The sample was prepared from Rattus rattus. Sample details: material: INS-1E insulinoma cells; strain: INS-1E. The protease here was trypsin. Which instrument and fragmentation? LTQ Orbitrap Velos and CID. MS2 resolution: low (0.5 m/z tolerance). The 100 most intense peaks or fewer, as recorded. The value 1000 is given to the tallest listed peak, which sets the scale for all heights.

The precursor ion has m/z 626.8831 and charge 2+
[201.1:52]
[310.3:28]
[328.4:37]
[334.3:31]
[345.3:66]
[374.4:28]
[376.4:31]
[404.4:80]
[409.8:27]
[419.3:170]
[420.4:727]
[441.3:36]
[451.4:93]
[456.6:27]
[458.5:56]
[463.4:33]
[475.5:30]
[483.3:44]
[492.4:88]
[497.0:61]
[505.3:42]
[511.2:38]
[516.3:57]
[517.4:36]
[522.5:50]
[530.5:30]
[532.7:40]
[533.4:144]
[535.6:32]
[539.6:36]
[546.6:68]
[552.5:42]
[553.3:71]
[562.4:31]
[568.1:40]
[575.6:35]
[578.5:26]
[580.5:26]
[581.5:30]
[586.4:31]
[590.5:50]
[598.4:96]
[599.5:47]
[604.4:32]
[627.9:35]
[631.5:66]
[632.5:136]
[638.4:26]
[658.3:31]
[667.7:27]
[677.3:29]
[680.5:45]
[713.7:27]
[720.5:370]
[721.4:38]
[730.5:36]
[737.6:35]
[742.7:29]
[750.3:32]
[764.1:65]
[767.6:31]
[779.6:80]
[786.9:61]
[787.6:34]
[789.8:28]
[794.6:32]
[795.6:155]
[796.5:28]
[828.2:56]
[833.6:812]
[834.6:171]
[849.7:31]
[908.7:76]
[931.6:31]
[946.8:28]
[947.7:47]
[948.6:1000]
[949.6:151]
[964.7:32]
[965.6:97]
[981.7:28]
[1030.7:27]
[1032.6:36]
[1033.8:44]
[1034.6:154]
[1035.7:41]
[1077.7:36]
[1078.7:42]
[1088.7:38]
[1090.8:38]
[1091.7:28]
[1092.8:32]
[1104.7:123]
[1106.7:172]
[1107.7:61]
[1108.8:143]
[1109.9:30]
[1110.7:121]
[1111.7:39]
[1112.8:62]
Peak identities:
345.3 y3+ +GLR
458.5 y4+ +I
720.5 y6+ +VY
833.6 y7+ +I
420.4 b1+ +(+304.21)-D
533.4 b2+ +I
632.5 b3+ +V
795.6 b4+ +Y
908.7 b5+ +I
965.6 b6+ +G
1078.7 b7+ +L
441.3 y4-NH3+
947.7 b6-H2O+
505.3 a2+
721.4 y6+ isotope
796.5 b4+ isotope
834.6 y7+ isotope
Peptide call: (+304.21)-DIVYIGLR, confident, 99%
Modifications: an iTRAQ 8-plex tag on the N-terminus | Formula: C51[13C]7H97N14[15N]O15 | Theoretical neutral mass: 1251.7494 Da | Precursor error: +1.8 ppm | Explained intensity: 37% | Source protein: Arginase-1 (Arg1, P07824) | Protein positions: 173-180 | Residues whose order the peaks leave open: none